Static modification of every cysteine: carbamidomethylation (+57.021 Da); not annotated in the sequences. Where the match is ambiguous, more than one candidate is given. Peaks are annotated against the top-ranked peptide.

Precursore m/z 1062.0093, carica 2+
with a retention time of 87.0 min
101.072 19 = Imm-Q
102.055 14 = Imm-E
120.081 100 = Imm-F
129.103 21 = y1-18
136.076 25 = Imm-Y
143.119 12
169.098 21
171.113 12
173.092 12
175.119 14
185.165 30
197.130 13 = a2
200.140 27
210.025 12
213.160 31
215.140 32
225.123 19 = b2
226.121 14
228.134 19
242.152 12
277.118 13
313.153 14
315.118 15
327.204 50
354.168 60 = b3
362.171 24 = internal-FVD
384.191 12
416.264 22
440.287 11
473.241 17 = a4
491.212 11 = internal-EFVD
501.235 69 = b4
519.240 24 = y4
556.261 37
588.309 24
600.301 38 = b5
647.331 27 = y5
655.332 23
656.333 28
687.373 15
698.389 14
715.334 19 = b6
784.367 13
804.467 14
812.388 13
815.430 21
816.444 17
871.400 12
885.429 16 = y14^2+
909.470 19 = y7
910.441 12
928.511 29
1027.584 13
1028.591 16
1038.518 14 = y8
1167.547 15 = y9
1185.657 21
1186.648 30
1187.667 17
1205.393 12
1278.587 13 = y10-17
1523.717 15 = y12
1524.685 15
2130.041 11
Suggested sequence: [-17.0265]-QLEFVDIQEEYVKDEQK
Match confidence: 99%
Competing matches: n/a
Elemental formula: C95H143N21O34; Explained intensity: 43%; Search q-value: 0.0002; Order not fixed by the main ion series: Q1-L2, I7-Q8, Y11-V12, D14-K17

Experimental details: Species sampled: Marchantia polymorpha. Digested with trypsin. The measurements used Q Exactive as the mass spectrometer and HCD for fragmentation.